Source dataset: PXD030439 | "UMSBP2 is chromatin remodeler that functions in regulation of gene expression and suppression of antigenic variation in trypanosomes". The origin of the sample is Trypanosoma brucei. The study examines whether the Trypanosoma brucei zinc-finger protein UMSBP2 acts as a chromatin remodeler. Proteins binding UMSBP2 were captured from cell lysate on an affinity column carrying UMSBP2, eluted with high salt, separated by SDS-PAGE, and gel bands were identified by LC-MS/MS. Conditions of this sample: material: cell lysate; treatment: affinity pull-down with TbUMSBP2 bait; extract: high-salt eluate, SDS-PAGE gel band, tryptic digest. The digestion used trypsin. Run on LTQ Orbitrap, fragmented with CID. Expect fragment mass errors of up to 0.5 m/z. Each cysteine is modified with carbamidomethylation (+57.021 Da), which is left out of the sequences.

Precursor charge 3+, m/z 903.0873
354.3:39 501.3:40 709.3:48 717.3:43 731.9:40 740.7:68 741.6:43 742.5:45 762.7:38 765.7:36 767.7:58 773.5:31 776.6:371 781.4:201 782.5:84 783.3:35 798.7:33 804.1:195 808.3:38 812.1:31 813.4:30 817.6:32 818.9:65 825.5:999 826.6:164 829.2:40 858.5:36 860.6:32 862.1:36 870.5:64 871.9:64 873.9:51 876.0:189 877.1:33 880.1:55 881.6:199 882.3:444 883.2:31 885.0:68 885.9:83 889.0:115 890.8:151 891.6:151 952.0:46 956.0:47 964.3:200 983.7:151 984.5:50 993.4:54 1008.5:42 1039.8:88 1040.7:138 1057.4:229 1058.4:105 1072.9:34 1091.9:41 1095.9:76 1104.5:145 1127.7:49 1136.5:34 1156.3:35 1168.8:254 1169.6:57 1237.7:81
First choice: AYHEQLSVSEISNAVFEPASM[+15.9949]MTK plus a sodium ion in place of a proton (+21.982 Da), site not determined - 0.20; AYHEQLSVSEISNAVFEPASMM[+15.9949]TK with a sodium ion in place of a proton (+21.982 Da) (unlocalised) - 0.20
The fragments leave the site open.
Annotation, taking the likeliest candidate:
354.3 39 ?
501.3 40 b4
709.3 48 ?
717.3 43 ?
731.9 40 ?
740.7 68 ?
741.6 43 ?
742.5 45 b6
762.7 38 ?
765.7 36 ?
767.7 58 ?
773.5 31 ?
776.6 371 b14++
781.4 201 y7
782.5 84 y7 isotope
783.3 35 ?
798.7 33 ?
804.1 195 ?
808.3 38 ?
812.1 31 ?
813.4 30 ?
817.6 32 ?
818.9 65 ?
825.5 999 y22+++ or b15++
826.6 164 ?
829.2 40 ?
858.5 36 ?
860.6 32 ?
862.1 36 ?
870.5 64 ?
871.9 64 ?
873.9 51 ?
876.0 189 ?
877.1 33 ?
880.1 55 ?
881.6 199 y16-H2O++
882.3 444 ?
883.2 31 ?
885.0 68 ?
885.9 83 ?
889.0 115 ?
890.8 151 y16++ or b16-H2O++
891.6 151 ?
952.0 46 ?
956.0 47 ?
964.3 200 b17++
983.7 151 y18++
984.5 50 ?
993.4 54 ?
1008.5 42 ?
1039.8 88 y19++ or b19-NH3++
1040.7 138 ?
1057.4 229 y9
1058.4 105 y9 isotope
1072.9 34 ?
1091.9 41 ?
1095.9 76 ?
1104.5 145 y20++
1127.7 49 ?
1136.5 34 ?
1156.3 35 ?
1168.8 254 y21++
1169.6 57 ?
1237.7 81 ?